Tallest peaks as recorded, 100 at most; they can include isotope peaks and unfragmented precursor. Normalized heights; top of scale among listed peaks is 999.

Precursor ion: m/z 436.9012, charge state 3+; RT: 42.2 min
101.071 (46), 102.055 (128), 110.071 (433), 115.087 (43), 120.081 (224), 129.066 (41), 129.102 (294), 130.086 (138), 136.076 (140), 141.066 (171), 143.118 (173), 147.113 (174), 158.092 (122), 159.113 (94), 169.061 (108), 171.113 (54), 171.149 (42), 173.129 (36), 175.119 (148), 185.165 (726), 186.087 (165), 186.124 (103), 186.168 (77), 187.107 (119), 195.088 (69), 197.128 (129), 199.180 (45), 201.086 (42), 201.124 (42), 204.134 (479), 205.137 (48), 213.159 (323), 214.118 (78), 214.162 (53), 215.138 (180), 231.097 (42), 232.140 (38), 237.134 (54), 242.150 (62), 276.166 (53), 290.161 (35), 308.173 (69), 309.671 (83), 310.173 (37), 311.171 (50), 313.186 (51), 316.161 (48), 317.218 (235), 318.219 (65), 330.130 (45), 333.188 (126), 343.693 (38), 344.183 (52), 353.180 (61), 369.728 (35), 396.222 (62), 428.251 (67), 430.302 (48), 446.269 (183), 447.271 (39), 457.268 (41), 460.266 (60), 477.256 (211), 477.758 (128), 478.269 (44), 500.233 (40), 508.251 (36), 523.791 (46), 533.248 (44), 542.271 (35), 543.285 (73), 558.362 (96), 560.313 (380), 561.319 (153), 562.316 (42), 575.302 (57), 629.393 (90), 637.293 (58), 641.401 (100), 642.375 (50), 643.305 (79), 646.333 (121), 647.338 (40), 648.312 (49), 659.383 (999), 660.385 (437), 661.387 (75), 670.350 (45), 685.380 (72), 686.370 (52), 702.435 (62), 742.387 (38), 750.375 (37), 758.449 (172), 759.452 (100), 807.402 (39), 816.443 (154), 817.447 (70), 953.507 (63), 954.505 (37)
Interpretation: ANAVHGLAEEIGK [99%]
Elemental formula: C56H93N17O19
Calculated mass: 1307.6834 Da
Matched intensity: 32%
Cleavages seen: 7 of 12
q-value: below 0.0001
Source protein: Putative RNA-binding protein Alsin2 (Alsin2, Q9VVI1)
Organism: Drosophila melanogaster
Peak annotations:
mz,ion
102.06,imm E
110.07,imm H
129.10,y1-H2O
130.09,y1-NH3
147.11,y1
158.09,a2
159.11,y3++
169.06,b2-NH3
186.09,b2
186.12,y2-H2O
187.11,y2-NH3
204.13,y2
205.14,y2 iso1
242.15,int. GLA
308.17,int. AVH
317.22,y3
318.22,y3 iso1
330.13,int. AEE
428.25,y4-H2O
477.26,y9++
477.76,y9++ iso1
533.25,b6-NH3
575.30,y5
816.44,y8
817.45,y8 iso1
953.51,y9
954.51,y9 iso1

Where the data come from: The sample was taken from Drosophila melanogaster. Digestion enzyme: trypsin. The instrument in this experiment was Q Exactive; ions were fragmented by HCD.